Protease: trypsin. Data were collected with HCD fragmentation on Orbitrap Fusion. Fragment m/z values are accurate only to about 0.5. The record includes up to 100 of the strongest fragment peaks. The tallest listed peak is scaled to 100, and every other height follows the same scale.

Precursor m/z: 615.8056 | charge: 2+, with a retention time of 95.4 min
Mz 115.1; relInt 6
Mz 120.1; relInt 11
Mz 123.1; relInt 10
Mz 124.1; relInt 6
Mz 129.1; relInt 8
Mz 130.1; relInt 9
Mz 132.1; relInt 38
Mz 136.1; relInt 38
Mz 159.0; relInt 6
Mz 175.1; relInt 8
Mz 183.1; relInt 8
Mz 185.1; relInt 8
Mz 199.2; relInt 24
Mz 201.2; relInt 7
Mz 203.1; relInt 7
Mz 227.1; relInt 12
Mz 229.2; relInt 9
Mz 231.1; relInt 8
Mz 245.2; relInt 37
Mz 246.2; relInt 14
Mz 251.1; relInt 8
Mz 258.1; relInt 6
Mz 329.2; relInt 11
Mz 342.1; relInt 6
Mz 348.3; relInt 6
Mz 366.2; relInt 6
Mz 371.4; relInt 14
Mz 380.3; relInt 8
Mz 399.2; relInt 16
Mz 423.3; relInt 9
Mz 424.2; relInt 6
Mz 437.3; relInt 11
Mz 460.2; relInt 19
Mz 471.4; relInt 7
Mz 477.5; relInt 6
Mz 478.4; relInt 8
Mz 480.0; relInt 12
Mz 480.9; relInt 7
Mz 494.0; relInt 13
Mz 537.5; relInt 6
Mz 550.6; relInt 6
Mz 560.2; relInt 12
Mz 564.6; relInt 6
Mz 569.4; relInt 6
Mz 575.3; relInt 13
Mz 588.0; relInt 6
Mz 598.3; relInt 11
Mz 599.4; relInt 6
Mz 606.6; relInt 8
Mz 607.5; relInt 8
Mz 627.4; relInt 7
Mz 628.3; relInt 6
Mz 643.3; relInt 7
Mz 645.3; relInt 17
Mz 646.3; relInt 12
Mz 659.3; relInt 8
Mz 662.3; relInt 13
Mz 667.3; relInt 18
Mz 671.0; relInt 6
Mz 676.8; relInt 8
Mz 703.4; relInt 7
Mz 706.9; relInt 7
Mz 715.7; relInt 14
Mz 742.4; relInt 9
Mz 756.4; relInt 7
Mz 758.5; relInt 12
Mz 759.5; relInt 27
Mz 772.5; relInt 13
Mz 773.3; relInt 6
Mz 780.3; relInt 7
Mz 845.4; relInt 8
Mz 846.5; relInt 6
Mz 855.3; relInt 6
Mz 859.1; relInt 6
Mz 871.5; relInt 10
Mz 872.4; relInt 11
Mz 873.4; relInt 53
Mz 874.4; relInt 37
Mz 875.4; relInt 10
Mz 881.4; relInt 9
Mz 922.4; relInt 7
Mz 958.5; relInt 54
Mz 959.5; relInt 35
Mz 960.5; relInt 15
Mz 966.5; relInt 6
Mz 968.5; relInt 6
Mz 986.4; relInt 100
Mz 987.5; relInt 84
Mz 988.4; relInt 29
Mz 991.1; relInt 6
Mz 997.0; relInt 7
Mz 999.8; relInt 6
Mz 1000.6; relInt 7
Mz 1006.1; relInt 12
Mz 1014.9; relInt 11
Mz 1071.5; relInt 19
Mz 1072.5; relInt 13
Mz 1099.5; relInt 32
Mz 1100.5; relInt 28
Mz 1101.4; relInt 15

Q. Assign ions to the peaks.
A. 986.4 = b8, 873.4 = b7, 132.1 = y1, 874.4 = b7 iso1, 245.2 = y2, 1099.5 = b9, 1100.5 = b9 iso1, 1071.5 = a9, 645.3 = b5, 227.1 = y2-H2O, 437.3 = b7++, 871.5 = y7, 742.4 = y6 or b6, 845.4 = a7, 231.1 = b2, 471.4 = y4-H2O, 1000.6 = y8, 203.1 = a2, 968.5 = b8-H2O, 342.1 = b3-H2O, 115.1 = y1-NH3, 855.3 = b7-H2O

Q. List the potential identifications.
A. DDEERPMILI (prob. 99%)

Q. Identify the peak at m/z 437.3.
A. Ion: b7++. m/z: 437.3. Corresponds to the first 7 residues (DDEERPM), charge 2+.

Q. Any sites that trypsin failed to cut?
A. No.

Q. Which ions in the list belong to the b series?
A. b2, b5, b7, b8 and b9.